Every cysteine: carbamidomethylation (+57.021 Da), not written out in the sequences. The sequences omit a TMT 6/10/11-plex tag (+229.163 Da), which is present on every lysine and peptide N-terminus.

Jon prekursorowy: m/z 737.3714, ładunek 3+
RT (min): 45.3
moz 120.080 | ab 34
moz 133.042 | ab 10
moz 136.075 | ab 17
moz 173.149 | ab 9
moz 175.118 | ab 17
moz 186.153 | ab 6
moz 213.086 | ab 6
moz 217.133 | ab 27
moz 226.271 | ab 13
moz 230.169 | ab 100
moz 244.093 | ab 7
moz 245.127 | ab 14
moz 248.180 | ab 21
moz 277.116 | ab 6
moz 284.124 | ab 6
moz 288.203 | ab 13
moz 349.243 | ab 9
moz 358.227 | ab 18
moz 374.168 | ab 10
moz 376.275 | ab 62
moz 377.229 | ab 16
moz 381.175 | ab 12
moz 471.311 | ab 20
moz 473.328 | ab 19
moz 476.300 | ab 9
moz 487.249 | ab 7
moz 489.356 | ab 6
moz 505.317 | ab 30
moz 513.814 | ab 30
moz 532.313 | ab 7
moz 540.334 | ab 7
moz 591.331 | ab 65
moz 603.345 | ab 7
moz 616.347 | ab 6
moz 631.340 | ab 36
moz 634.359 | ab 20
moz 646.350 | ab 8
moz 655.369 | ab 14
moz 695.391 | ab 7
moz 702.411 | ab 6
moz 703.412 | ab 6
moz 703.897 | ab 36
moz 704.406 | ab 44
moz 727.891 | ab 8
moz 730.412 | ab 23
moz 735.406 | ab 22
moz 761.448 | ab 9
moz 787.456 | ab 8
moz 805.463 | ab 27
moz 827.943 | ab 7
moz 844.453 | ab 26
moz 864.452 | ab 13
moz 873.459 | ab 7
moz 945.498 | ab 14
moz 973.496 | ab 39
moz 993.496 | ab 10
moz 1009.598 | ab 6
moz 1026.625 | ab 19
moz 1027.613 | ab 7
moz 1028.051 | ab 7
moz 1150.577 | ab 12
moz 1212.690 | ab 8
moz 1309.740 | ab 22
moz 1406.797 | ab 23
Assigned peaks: 376.275: y1 +K, 505.317: y2 +E, 634.359: y3 +E, 735.406: y4 +T, 864.452: y5 +E, 993.496: y6 +E, 358.227: b1 +Q, 471.311: b2 +L, 631.340: b3 +C, 730.412: b4 +V, 844.453: b5 +N, 973.496: b6 +E, 616.347: y3-H2O, 603.345: a3, 702.411: a4, 945.498: a6, 374.168: int. EPF, 120.080: F immonium, 133.042: C(cam) immonium, 230.169: intact tag
Interpretation: QLCVNEPFEETEEK
How sure: confident, 99%
Monoisotopic mass: 2209.0978 Da; Error: -2.5 ppm; Explained intensity: 44%; Bond coverage: 12 of 13; Protein: Myotubularin-related protein 10 (MTMR10, Q9NXD2); Residues: 351-364

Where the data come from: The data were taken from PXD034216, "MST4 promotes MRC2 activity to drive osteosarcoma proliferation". Species: Homo sapiens. Experimental condition: strain: SaOS-2; material: osteosarcoma cells; tmt mix: MST4 overexpression and empty vector control, three replicates each. The digesting enzyme was trypsin. Recorded with HCD fragmentation (instrument: Orbitrap Fusion).